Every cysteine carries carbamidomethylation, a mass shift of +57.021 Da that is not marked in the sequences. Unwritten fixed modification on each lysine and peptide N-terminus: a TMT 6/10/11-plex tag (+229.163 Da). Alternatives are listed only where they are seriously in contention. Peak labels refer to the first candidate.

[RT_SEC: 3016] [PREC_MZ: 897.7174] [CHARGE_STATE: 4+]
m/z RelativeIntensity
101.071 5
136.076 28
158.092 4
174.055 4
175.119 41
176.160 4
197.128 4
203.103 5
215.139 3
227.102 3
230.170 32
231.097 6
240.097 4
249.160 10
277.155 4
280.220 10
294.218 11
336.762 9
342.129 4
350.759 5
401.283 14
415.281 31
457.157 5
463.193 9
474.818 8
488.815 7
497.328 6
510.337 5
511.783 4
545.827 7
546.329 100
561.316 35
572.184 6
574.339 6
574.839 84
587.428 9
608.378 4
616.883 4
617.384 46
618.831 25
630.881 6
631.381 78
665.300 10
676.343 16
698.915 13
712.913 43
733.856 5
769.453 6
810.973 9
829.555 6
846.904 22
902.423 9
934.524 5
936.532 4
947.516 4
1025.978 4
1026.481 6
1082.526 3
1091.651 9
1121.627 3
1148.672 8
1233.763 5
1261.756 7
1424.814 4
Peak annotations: y1 (175.119), y5 (665.300), y6 2+ (511.783), y7 (1121.627), y7 2+ (561.316), y8 2+ (618.831), y9 2+ (676.343), y10 2+ (733.856), y12 2+ (846.904), y15 2+ (1025.978), y16 2+ (1082.526), b1 (587.428), b1 2+ (294.218), b2 2+ (350.759), b3 (829.555), b3 2+ (415.281), b4 2+ (488.815), b5 (1091.651), b5 2+ (546.329), b6 (1148.672), b6 2+ (574.839), b7 (1261.756), b7 2+ (631.381), b8 (1424.814), b8 2+ (712.913), b9 2+ (769.453), y1-NH3 (158.092), y3-NH3 (463.193), y13-NH3 2+ (902.423), b10-H2O 2+ (810.973), a7 (1233.763), int. IT-H2O (197.128), int. TE-CO (203.103), int. IT (215.139), int. PE (227.102), int. TE (231.097), int. LY-CO (249.160), int. LY (277.155), int. PED (342.129), int. PEDD (457.157), int. PEDDD (572.184), Imm-Q (101.071), Imm-Y (136.076), whole tag (230.170), y15 2+ M+1 (1026.481)
Peptide call: KLEFDGLYITEQPEDDDVKGQW[Trp->Kynurenin]DR (0.85)
Formula: C151[13C]12H250N35[15N]3O52 | Share of listed intensity explained: 82% | Bond coverage: 17 of 23 | Protein match: Ryanodine receptor 1 (Ryr1, E9PZQ0) | Protein positions: 4678-4701 | Protein's organism: Mus musculus | Precursor neutral mass: 3586.840 Da | Order not shown by the fragments: T10-Q12, P13-E14, G20-D23

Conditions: The sample was obtained from Mus musculus. Sample conditions: strain: C57BL/6 background; material: tibialis anterior muscle; health: mixed: healthy and Duchenne muscular dystrophy models; time: 80 weeks of age; multiplexed genotypes: wild type, mdx, mdx52 (3 mice each); fraction: IEF fraction 23. Proteolysis was carried out with trypsin. The peptide ions were fragmented by HCD; the mass spectrometer was Q Exactive.